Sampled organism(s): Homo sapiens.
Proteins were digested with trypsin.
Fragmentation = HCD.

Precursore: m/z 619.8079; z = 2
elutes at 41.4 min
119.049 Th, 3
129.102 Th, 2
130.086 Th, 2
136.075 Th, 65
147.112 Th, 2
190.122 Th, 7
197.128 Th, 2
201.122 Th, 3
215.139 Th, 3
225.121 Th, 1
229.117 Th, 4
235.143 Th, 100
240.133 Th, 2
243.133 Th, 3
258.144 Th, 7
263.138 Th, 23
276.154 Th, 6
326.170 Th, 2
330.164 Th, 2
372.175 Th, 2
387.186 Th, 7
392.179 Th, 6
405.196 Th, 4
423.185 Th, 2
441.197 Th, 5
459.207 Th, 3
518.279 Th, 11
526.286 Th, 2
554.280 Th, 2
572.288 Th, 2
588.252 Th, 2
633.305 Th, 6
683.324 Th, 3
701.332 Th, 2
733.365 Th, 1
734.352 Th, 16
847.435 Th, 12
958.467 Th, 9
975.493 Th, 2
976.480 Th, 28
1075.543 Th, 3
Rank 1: YVELTDLEQ(+0.98)K (confident, 99%)
Molecular formula: C55H87N11O21 | Calculated mass: 1237.6078 Da | Mass error: -5.3 ppm | Matched intensity: 90% | Organism: Homo sapiens | Order not fixed by the main ion series: none
Ions assigned:
119.049 Th, 3 "unknown"
129.102 Th, 2 "y1-H2O+"
130.086 Th, 2 "y1-NH3+"
136.075 Th, 65 "Y immonium"
147.112 Th, 2 "y1+"
190.122 Th, 7 "unknown"
197.128 Th, 2 "internal LT-H2O"
201.122 Th, 3 "internal VE-CO"
215.139 Th, 3 "internal LT"
225.121 Th, 1 "internal EL-H2O"
229.117 Th, 4 "internal VE"
235.143 Th, 100 "a2+"
240.133 Th, 2 "unknown"
243.133 Th, 3 "internal EL"
258.144 Th, 7 "y2-H2O+"
263.138 Th, 23 "b2+"
276.154 Th, 6 "y2+"
326.170 Th, 2 "unknown"
330.164 Th, 2 "internal LTD"
372.175 Th, 2 "internal LEQ(+0.98)"
387.186 Th, 7 "y3-H2O+"
392.179 Th, 6 "b3+"
405.196 Th, 4 "y3+"
423.185 Th, 2 "unknown"
441.197 Th, 5 "unknown"
459.207 Th, 3 "internal ELTD"
518.279 Th, 11 "y4+"
526.286 Th, 2 "unknown"
554.280 Th, 2 "unknown"
572.288 Th, 2 "unknown"
588.252 Th, 2 "unknown"
633.305 Th, 6 "y5+"
683.324 Th, 3 "unknown"
701.332 Th, 2 "unknown"
733.365 Th, 1 "unknown"
734.352 Th, 16 "y6+"
847.435 Th, 12 "y7+"
958.467 Th, 9 "y8-H2O+"
975.493 Th, 2 "unknown"
976.480 Th, 28 "y8+"
1075.543 Th, 3 "y9+"